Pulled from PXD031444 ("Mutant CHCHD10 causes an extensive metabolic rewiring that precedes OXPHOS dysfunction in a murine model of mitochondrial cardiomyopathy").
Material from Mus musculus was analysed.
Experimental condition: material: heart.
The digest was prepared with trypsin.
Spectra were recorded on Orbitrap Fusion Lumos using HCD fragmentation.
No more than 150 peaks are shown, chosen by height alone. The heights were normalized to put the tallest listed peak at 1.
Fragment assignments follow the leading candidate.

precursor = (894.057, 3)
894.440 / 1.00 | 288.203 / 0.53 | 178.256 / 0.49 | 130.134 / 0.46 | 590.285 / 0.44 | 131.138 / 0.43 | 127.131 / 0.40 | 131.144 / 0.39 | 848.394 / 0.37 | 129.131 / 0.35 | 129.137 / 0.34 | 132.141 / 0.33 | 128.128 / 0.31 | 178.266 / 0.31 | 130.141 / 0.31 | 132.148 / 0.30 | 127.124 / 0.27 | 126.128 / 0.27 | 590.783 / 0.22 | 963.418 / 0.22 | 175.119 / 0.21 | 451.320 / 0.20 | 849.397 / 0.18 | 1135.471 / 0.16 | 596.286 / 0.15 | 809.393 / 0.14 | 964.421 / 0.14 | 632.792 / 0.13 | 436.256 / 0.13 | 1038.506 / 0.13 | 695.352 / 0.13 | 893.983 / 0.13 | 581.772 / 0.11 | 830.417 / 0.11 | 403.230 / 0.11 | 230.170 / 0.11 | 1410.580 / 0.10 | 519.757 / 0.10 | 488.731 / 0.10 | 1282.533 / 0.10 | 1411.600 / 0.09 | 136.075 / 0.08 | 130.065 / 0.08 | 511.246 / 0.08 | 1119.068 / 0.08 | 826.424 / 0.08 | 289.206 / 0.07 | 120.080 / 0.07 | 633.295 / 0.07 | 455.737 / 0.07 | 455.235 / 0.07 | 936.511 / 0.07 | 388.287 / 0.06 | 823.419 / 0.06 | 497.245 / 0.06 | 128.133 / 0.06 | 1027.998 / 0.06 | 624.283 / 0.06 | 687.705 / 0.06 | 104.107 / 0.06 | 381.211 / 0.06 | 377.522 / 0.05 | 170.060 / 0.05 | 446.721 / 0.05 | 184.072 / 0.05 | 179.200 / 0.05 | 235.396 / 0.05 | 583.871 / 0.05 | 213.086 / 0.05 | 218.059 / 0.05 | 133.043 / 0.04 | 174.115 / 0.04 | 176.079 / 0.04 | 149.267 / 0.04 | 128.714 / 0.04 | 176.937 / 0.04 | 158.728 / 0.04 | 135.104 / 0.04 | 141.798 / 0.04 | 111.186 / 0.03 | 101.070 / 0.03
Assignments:
* 120.080 = F immonium
* 126.128 = reporter ion
* 127.124 = reporter ion
* 127.131 = reporter ion
* 128.128 = reporter ion
* 128.133 = reporter ion
* 129.131 = reporter ion
* 129.137 = reporter ion
* 130.134 = reporter ion
* 130.141 = reporter ion
* 131.138 = reporter ion
* 131.144 = reporter ion
* 132.141 = reporter ion
* 132.148 = reporter ion
* 133.043 = C(cam) immonium
* 175.119 = y1
* 288.203 = y2
* 289.206 = y2 13C
* 403.230 = y3
* 436.256 = b1
* 596.286 = b2
* 695.352 = b3
* 809.393 = b4
* 848.394 = y7
* 849.397 = y7 13C
Interpretation: (tmtpro)-MC(cam)VNM(ox)EWGAFGDNGC(cam)LDDLR (highly likely, 90%)
Calculated monoisotopic mass: 2679.1511 Da | Bond coverage: 8 of 19 | Source protein: Hexokinase-2 (Hk2, O08528) | Protein positions: 703-722 | Protein's organism: Mus musculus | Observed mass: 2679.149 Da